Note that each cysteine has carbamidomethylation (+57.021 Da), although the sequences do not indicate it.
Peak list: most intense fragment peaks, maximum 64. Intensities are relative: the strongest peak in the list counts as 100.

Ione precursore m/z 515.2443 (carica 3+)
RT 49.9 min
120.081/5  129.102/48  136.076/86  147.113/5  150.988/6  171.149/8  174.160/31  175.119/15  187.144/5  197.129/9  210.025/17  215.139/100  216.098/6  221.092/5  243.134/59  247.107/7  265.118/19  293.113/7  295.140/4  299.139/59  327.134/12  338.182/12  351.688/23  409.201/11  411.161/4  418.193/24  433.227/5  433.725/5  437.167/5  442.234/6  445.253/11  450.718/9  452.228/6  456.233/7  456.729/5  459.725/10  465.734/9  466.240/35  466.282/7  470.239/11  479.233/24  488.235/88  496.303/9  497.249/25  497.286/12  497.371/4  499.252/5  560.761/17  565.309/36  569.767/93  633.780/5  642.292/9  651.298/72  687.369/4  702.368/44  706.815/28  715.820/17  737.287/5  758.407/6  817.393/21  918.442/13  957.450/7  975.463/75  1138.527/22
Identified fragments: y1 +R at 175.119; y2 +Y at 338.182; y3 +Q at 466.240; y4 +V at 565.309; y5 +H at 702.368; y5^2 at 351.688; y6 +D at 817.393; y6^2 at 409.201; y7 +T at 918.442; y7^2 at 459.725; y8 +G at 975.463; y8^2 at 488.235; y9 +Y at 1138.527; y9^2 at 569.767; y10^2 +Y at 651.298; y11^2 +E at 715.820; b2 +LE at 243.134; y7-18^2 at 450.718; y8-18 at 957.450; y8-18^2 at 479.233; y9-18^2 at 560.761; y10-18^2 at 642.292; y11-18^2 at 706.815; a2 at 215.139; int YG at 221.092; int EY-28 at 265.118; int EY at 293.113; int YY-28 at 299.139; int YY at 327.134; int GTDH at 411.161; int YGTD at 437.167; Y immonium at 136.076
First choice: LEYYGTDHVQYR, 0.99
Modified residues: none | Molecular formula: C70H98N18O22 | Calculated mass: 1542.7103 Da | Measured neutral mass: 1542.711 Da | Residues whose order the peaks leave open: none

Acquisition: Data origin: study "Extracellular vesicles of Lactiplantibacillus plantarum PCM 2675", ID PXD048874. Sample details: organism: Lactiplantibacillus plantarum; strain: PCM 2675; material: extracellular vesicles; medium: MRS agar. Cleaved with trypsin. The instrument used was Q Exactive HF.